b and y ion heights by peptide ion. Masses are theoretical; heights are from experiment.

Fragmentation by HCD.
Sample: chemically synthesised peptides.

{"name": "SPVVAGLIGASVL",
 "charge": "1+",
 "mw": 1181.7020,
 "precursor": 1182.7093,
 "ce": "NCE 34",
 "peaks": [[185.09, 140, "b2"], [231.17, 30, "y2"], [284.16, 899, "b3"], [383.23, 689, "b4"], [446.26, 20, "y5"], [454.27, 430, "b5"], [511.29, 999, "b6"], [559.34, 40, "y6"], [624.37, 959, "b7"], [737.46, 190, "b8"], [794.48, 80, "b9"], [865.51, 40, "b10"], [952.55, 10, "b11"]]}

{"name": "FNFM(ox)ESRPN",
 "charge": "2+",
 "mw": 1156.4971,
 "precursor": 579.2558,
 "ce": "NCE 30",
 "peaks": [[230.11, 420, "y2"], [262.12, 999, "b2"], [386.21, 160, "y3"], [409.19, 180, "b3"], [448.70, 699, "y7 2+"], [473.25, 539, "y4"], [602.29, 859, "y5"], [749.32, 849, "y6"], [896.39, 969, "y7"], [928.40, 150, "b7"], [1010.44, 190, "y8"]]}

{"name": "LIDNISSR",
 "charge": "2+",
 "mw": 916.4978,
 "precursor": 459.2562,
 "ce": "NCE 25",
 "peaks": [[227.18, 200, "b2"], [262.15, 20, "y2"], [342.20, 40, "b3"], [349.18, 170, "y3"], [402.71, 30, "y7 2+"], [456.25, 30, "b4"], [462.27, 50, "y4"], [569.33, 20, "b5"], [576.31, 130, "y5"], [691.34, 999, "y6"], [804.42, 100, "y7"]]}

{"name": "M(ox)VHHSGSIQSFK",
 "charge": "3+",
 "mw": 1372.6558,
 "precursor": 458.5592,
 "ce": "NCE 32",
 "peaks": [[147.11, 959, "y1"], [255.14, 50, "y4 2+"], [261.12, 50, "b4 2+"], [294.18, 490, "y2"], [304.63, 40, "b5 2+"], [311.68, 80, "y5 2+"], [333.14, 90, "b6 2+"], [376.66, 220, "b7 2+"], [381.21, 869, "y3"], [384.17, 260, "b3"], [427.22, 40, "y8 2+"], [433.20, 40, "b8 2+"], [495.75, 629, "y9 2+"], [497.23, 170, "b9 2+"], [509.27, 999, "y4"], [521.23, 160, "b4"], [540.75, 70, "b10 2+"], [564.28, 769, "y10 2+"], [608.26, 30, "b5"], [613.82, 120, "y11 2+"], [622.36, 390, "y5"], [665.28, 70, "b6"], [709.39, 450, "y6"], [752.31, 230, "b7"], [766.41, 629, "y7"], [853.44, 669, "y8"], [865.40, 130, "b8"], [990.50, 280, "y9"]]}

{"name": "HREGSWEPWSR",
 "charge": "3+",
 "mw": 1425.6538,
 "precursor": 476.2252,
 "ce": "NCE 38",
 "peaks": [[147.59, 10, "b2 2+"], [175.12, 190, "y1"], [240.62, 20, "b4 2+"], [262.15, 160, "y2"], [273.15, 200, "y4 2+"], [284.14, 190, "b5 2+"], [294.17, 70, "b2"], [377.17, 110, "b6 2+"], [423.21, 20, "b3"], [441.70, 20, "b7 2+"], [448.23, 320, "y3"], [480.23, 60, "b4"], [545.28, 999, "y4"], [567.26, 160, "b5"], [645.30, 20, "y10 2+"], [674.33, 100, "y5"], [753.34, 220, "b6"], [882.39, 50, "b7"]]}

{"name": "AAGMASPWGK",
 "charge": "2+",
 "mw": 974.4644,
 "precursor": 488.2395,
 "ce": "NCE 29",
 "peaks": [[143.08, 470, "b2"], [147.11, 60, "y1"], [200.10, 400, "b3"], [204.13, 140, "y2"], [331.14, 60, "b4"], [388.69, 40, "y7 2+"], [390.21, 80, "y3"], [487.27, 609, "y4"], [574.30, 450, "y5"], [645.34, 829, "y6"], [776.38, 160, "y7"], [833.40, 999, "y8"], [904.43, 100, "y9"]]}

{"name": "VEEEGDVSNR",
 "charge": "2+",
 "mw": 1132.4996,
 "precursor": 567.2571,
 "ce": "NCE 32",
 "peaks": [[175.12, 50, "y1"], [229.12, 649, "b2"], [289.16, 60, "y2"], [358.16, 100, "b3"], [376.19, 320, "y3"], [388.68, 10, "y7 2+"], [475.26, 320, "y4"], [487.20, 20, "b4"], [590.29, 110, "y5"], [647.31, 559, "y6"], [659.25, 20, "b6"], [776.35, 440, "y7"], [905.40, 999, "y8"], [1034.44, 190, "y9"]]}

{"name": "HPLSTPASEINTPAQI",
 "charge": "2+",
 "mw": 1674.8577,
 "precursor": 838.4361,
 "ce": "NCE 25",
 "peaks": [[235.12, 100, "b2"], [260.16, 260, "y2"], [331.20, 50, "y3"], [348.20, 30, "b3"], [428.25, 999, "y4"], [435.24, 20, "b4"], [517.27, 40, "b10 2+"], [529.30, 150, "y5"], [536.28, 80, "b5"], [574.29, 20, "b11 2+"], [624.81, 190, "b12 2+"], [643.34, 40, "y6"], [704.37, 60, "b7"], [708.86, 90, "b14 2+"], [756.43, 20, "y7"], [772.89, 30, "b15 2+"], [791.40, 40, "b8"], [920.45, 130, "b9"], [1033.53, 220, "b10"], [1140.59, 30, "y11"], [1147.57, 180, "b11"], [1248.62, 649, "b12"], [1416.71, 90, "b14"]]}

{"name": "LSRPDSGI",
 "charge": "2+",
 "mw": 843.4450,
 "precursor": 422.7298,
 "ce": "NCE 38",
 "peaks": [[132.10, 719, "y1"], [189.12, 290, "y2"], [201.12, 70, "b2"], [357.22, 450, "b3"], [488.24, 190, "y5"], [569.30, 999, "b5"], [644.34, 150, "y6"], [656.34, 260, "b6"], [713.36, 689, "b7"], [731.37, 809, "y7"]]}

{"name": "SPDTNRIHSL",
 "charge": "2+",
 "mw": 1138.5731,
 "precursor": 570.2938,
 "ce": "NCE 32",
 "peaks": [[110.07, 490, "imm. H"], [132.10, 120, "y1"], [185.09, 360, "b2"], [219.13, 460, "y2"], [300.12, 340, "b3"], [336.16, 100, "b6 2+"], [356.19, 320, "y3"], [420.74, 120, "y7 2+"], [461.23, 999, "b8 2+"], [478.25, 110, "y8 2+"], [504.75, 529, "b9 2+"], [526.78, 899, "y9 2+"], [671.31, 430, "b6"], [739.42, 230, "y6"], [784.39, 759, "b7"], [840.47, 509, "y7"], [921.45, 380, "b8"], [955.50, 999, "y8"]]}

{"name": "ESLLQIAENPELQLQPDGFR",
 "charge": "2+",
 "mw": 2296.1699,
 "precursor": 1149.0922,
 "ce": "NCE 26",
 "peaks": [[175.12, 30, "y1"], [330.17, 100, "b3"], [379.21, 200, "y3"], [443.25, 110, "b4"], [494.24, 40, "y4"], [571.31, 140, "b5"], [591.29, 999, "y5"], [684.39, 120, "b6"], [719.35, 200, "y6"], [755.43, 90, "b7"], [832.43, 160, "y7"], [884.47, 80, "b8"], [960.49, 160, "y8"], [998.52, 150, "b9"], [1073.57, 100, "y9"], [1202.62, 30, "y10"], [1299.67, 759, "y11"], [1337.69, 30, "b12"], [1413.71, 330, "y12"], [1465.75, 30, "b13"], [1542.75, 240, "y13"], [1578.84, 90, "b14"], [1613.79, 400, "y14"], [1726.88, 180, "y15"], [1854.93, 70, "y16"]]}

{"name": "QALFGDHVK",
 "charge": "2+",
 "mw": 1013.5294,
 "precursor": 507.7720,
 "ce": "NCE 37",
 "peaks": [[147.11, 340, "y1"], [200.10, 400, "b2"], [246.18, 320, "y2"], [278.15, 10, "y5 2+"], [313.19, 250, "b3"], [351.68, 160, "y6 2+"], [383.24, 659, "y3"], [408.22, 20, "y7 2+"], [434.72, 20, "b8 2+"], [498.27, 130, "y4"], [555.29, 989, "y5"], [632.30, 20, "b6"], [702.36, 999, "y6"], [815.44, 430, "y7"], [886.48, 170, "y8"]]}

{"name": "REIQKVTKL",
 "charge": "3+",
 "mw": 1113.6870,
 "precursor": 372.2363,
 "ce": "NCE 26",
 "peaks": [[132.10, 450, "y1"], [230.66, 50, "y4 2+"], [260.20, 300, "y2"], [286.15, 400, "b2"], [294.71, 100, "y5 2+"], [361.24, 450, "y3"], [377.73, 300, "b6 2+"], [399.24, 999, "b3"], [428.26, 200, "b7 2+"], [460.31, 599, "y4"], [492.30, 799, "b8 2+"], [527.29, 899, "b4"], [588.41, 400, "y5"], [655.39, 300, "b5"], [754.46, 250, "b6"], [855.50, 100, "b7"]]}